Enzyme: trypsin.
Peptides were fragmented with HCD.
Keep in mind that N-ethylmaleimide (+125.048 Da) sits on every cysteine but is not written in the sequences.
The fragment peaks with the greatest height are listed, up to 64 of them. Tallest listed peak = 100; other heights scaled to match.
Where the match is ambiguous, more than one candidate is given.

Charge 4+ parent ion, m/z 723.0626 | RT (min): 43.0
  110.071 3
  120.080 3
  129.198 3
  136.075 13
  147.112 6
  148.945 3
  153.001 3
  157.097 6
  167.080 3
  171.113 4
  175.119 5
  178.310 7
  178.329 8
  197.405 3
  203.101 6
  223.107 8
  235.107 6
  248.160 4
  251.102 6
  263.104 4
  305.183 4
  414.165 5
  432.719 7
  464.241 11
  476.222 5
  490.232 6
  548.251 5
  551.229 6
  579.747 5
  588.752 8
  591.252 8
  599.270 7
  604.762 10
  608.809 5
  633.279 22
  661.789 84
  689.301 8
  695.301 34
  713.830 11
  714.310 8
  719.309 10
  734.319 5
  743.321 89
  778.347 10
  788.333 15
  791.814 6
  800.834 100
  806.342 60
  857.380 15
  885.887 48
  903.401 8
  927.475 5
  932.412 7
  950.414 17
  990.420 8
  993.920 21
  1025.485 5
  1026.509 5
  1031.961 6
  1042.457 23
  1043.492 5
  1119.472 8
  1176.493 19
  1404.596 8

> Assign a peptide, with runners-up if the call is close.
DRFGDAGSPSEGLDYGGGGDDYDRSPAR
Posterior probability: 99%

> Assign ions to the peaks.
immonium F = 120.080; immonium Y = 136.075; internal GL = 171.113; y1 = 175.119; y7++ = 432.719; b4 = 476.222; y8++ = 490.232; b11-H2O++ = 551.229; b12-H2O++ = 579.747; b12++ = 588.752; b5 = 591.252; internal PSEGLD = 599.270; y11++ = 604.762; y12++ = 633.279; y13++ = 661.789; y20+++ = 695.301; b7 = 719.309; y14-H2O++ = 734.319; y14++ = 743.321; a8 = 778.347; b8-H2O = 788.333; y15++ = 800.834; b8 = 806.342; y16++ = 857.380; y17++ = 885.887; b9 = 903.401; y18++ = 950.414; b10 = 990.420; y19++ = 993.920; y20++ = 1042.457; b11 = 1119.472; b12 = 1176.493; b14 = 1404.596

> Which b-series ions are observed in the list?
b4, b5, b7, b8, b9, b10, b11, b12 and b14.